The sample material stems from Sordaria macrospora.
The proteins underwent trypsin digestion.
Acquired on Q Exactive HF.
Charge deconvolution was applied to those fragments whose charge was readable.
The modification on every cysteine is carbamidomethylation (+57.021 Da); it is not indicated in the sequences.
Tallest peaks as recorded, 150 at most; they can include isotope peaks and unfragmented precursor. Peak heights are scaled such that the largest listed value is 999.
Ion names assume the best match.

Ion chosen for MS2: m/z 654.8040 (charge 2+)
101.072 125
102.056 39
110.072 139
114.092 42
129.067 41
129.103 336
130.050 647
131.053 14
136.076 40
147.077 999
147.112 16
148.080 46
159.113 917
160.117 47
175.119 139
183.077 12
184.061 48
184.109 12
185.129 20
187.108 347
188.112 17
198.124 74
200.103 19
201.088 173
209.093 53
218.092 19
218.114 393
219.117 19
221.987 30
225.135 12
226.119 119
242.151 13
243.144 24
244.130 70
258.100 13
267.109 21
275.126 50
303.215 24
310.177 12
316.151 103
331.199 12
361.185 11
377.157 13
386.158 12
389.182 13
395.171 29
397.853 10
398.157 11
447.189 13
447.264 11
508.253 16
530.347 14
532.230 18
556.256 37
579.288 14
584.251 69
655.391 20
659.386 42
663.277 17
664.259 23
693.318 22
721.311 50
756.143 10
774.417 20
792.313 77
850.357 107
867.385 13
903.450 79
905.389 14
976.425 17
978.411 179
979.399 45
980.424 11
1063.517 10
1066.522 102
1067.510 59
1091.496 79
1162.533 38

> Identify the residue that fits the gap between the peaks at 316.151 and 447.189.
A residue mass of 131.040, that of methionine (M), matches the observed gap of 131.038.

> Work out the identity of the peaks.
- 147.077: y1 +Q
- 218.114: y2 +A
- 331.199: y3 +L
- 187.108: b2 +SV
- 316.151: b3 +E
- 447.189: b4 +M
- 584.251: b5 +H
- 721.311: b6 +H
- 850.357: b7 +E
- 978.411: b8 +Q
- 1091.496: b9 +L
- 1162.533: b10 +A
- 129.067: y1-H2O
- 130.050: y1-NH3
- 200.103: y2-H2O
- 201.088: y2-NH3
- 976.425: y8-NH3
- 159.113: a2
- 556.256: a5
- 693.318: a6
- 185.129: LA internal
- 242.151: QL internal
- 267.109: HE internal
- 275.126: HH internal
- 377.157: HEQ-H2O internal
- 395.171: HEQ internal
- 508.253: HEQL internal
- 532.230: HHEQ internal
- 101.072: imm. Q
- 102.056: imm. E
- 110.072: imm. H
- 131.053: y1-NH3 iso1
- 148.080: y1 iso1
- 160.117: a2 iso1
- 188.112: b2 iso1
- 219.117: y2 iso1

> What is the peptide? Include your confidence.
1) SVEMHHEQLAQ, 99%